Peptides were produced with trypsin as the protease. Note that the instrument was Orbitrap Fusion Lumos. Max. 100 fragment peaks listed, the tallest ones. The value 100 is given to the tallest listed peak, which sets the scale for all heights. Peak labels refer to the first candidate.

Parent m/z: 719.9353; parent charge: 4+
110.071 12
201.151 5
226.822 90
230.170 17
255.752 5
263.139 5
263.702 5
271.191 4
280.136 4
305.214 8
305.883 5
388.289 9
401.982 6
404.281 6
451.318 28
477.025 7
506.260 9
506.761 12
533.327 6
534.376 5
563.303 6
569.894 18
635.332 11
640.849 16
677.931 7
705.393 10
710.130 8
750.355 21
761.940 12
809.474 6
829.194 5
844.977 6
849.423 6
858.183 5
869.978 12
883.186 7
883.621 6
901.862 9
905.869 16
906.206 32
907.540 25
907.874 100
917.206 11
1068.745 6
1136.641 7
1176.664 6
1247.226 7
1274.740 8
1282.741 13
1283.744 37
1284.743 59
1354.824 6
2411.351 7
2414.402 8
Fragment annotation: y1 +K[+304.2071] 451.318; y2 +K[+304.2071] 883.621; y4^2 +AI 534.376; y5^2 +A 569.894; y7^2 +TD 677.931; b3 +[+304.2071]-SQD 635.332; b4 +D 750.355; b5 +V 849.423; b7^2 +QK[+304.2071] 705.393; b8^2 +L 761.940; b10^2 +TD 869.978; b14^3 809.474; tag ion 305.214
Top hit: [+304.2071]-SQDDVQK[+304.2071]LTDAAIK[+304.2071]K[+304.2071], probability 0.99
PTMs: a TMTpro tag on the N-terminus, a TMTpro tag on K7, a TMTpro tag on K14 and a TMTpro tag on K15 | Elemental formula: C102[13C]28H222N24[15N]8O38 | Monoisotopic mass: 2875.7125 Da | Error: -0.1 ppm | Explained intensity: 20% | Backbone bonds with an ion: 9 of 14 | Observed mass: 2875.712 Da | Residues whose order the peaks leave open: S1-D3, Q6-K7, T9-D10, A12-I13